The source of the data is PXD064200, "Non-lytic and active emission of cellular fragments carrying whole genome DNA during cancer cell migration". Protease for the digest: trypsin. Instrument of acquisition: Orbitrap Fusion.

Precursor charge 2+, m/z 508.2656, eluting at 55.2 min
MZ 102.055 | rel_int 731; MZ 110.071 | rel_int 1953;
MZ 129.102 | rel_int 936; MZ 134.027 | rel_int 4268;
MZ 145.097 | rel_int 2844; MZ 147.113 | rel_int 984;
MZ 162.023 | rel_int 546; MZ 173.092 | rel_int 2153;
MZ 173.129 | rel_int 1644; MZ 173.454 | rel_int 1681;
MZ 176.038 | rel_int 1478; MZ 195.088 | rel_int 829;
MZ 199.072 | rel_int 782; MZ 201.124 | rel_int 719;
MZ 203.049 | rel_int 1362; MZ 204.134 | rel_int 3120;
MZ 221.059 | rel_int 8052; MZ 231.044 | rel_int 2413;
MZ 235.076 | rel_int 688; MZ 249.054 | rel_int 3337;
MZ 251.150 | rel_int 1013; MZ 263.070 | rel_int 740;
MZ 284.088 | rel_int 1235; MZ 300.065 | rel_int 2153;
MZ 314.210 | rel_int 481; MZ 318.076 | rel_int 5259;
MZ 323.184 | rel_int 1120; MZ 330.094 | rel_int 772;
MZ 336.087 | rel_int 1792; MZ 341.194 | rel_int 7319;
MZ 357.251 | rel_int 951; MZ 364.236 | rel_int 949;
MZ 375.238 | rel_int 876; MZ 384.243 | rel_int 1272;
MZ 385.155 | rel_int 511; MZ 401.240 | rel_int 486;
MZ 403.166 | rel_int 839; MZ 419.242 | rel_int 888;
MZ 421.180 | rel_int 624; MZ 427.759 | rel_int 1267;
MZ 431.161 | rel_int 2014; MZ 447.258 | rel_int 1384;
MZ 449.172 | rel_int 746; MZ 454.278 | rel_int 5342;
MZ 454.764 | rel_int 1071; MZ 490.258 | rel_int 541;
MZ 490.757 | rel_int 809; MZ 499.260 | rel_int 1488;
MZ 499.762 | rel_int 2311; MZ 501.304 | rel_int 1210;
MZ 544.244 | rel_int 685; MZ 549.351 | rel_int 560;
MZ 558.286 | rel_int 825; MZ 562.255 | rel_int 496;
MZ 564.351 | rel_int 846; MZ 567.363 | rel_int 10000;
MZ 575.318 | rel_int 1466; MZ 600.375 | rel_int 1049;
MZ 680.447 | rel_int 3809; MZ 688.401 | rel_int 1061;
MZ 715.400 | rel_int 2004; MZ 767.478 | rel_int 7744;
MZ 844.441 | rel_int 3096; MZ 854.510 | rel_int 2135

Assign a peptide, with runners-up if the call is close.
C(cm)SSILLHGK [confident, 99%]

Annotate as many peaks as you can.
[(147.113, "y1"), (204.134, "y2"), (341.194, "y3"), (454.278, "y4"), (567.363, "y5"), (680.447, "y6"), (767.478, "y7"), (384.243, "y7++"), (854.510, "y8"), (427.759, "y8++"), (249.054, "b2"), (336.087, "b3"), (449.172, "b4"), (562.255, "b5"), (129.102, "y1-H2O"), (323.184, "y3-H2O"), (375.238, "y7-H2O++"), (419.242, "y8-NH3++"), (231.044, "b2-H2O"), (318.076, "b3-H2O"), (431.161, "b4-H2O"), (544.244, "b5-H2O"), (134.027, "a1"), (221.059, "a2"), (421.180, "a4"), (499.260, "precursor-H2O++"), (173.129, "int SI-CO"), (195.088, "int HG"), (201.124, "int SI"), (251.150, "int LH"), (314.210, "int SIL"), (364.236, "int LLH"), (401.240, "int SSIL"), (110.071, "H immonium")]
Probable co-eluting peptide: TAEDVGSPLK, 2+, precursor 508.77. Ions: b2 173.092, y3 357.251, y5 501.304, y6 600.375, y7 715.400, y8 844.441